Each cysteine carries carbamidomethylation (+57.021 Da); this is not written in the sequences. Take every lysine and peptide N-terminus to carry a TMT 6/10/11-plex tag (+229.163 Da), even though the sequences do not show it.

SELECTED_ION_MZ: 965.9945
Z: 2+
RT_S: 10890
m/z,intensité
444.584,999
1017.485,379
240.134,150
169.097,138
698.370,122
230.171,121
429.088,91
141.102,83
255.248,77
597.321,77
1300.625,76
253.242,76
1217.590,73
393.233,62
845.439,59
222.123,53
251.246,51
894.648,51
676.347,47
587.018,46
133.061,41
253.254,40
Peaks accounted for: 133.061 y1, 230.171 cleaved tag, 240.134 int. PAA, 393.233 b1, 597.321 b3, 698.370 b4, 845.439 b5, 1017.485 b7, 1217.590 b9
Peptide call: YFGTFGDLSTPAAIAGN
Confidence: strong
Lower-ranked matches: n/a
PTMs: only the fixed ones
Monoisotopic mass: 1929.9675 Da
Precursor mass error: +3.6 ppm
Intensity explained: 37%
Bonds covered: 7 of 16
From protein: Hemoglobin subunit epsilon 1 (A0A3Q2D152)
Precursor neutral mass: 1929.974 Da

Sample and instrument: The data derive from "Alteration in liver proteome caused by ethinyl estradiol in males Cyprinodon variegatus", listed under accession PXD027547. Sample: Cyprinodon variegatus. Recorded for this sample: run type: fraction series; material: liver; sex: male; TMT mix: 5 ethinyl estradiol 100 ng/L pools and 5 solvent control (DMSO) pools; time: 7 days exposure. Peptides were generated by digestion with trypsin. The instrument used was LTQ Orbitrap Elite.